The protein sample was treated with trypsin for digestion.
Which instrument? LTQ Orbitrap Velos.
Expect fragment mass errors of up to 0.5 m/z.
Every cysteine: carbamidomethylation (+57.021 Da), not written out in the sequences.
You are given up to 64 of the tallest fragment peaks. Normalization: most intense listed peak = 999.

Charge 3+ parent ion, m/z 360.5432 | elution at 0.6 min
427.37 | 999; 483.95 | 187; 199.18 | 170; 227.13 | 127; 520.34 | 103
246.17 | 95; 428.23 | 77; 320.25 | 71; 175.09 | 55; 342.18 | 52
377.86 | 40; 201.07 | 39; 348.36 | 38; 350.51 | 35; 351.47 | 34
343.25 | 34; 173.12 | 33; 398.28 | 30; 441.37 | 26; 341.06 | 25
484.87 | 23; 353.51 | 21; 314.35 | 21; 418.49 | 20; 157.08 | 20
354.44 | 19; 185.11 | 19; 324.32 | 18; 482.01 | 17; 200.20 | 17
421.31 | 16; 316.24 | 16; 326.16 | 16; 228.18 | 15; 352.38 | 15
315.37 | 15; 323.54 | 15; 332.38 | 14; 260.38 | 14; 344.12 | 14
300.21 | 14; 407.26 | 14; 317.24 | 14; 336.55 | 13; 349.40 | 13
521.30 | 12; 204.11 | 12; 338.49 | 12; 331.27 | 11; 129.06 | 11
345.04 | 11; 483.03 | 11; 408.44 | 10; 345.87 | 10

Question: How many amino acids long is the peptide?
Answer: It has 10 residues.

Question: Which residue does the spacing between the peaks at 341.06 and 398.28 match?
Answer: Observed 57.22, residue mass 57.02, matched to glycine (G).

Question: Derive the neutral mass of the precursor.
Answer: It is 1078.608 Da, since (m/z − 1.00728) × 3 gives that value.

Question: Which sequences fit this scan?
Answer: LLVDIQGGHK [99%]

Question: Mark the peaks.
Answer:
- 199.18: a2
- 227.13: b2
- 320.25: y6++
- 341.06: y3
- 377.86: y7++
- 398.28: y4
- 427.37: y8++
- 441.37: b4
- 483.95: y9++